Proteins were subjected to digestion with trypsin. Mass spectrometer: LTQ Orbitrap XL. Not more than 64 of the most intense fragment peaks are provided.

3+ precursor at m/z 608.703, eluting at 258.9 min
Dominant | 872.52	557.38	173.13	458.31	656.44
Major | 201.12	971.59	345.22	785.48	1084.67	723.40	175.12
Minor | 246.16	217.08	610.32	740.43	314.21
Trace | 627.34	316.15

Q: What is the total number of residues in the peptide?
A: 18 residues in total.

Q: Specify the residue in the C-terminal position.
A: R, arginine.

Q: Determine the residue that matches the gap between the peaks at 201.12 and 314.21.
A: Delta = 113.09; match: leucine or isoleucine (L/I) (residue mass 113.08).

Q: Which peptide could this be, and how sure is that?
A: SLIANAGILVSEVVLVAR (confidence 0.99)

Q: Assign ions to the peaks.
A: y1 = 175.12, y2 = 246.16, y3 = 345.22, y4 = 458.31, y5 = 557.38, y6 = 656.44, y7 = 785.48, y8 = 872.52, y9 = 971.59, y10 = 1084.67, b2 = 201.12, b3 = 314.21, b7 = 627.34, b8 = 740.43, b7-NH3 = 610.32, b8-NH3 = 723.40, a2 = 173.13, SE internal = 217.08, VSE internal = 316.15

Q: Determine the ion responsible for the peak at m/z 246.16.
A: m/z 246.16 is assigned as y2, that is, the last 2 residues (AR), charge 1+.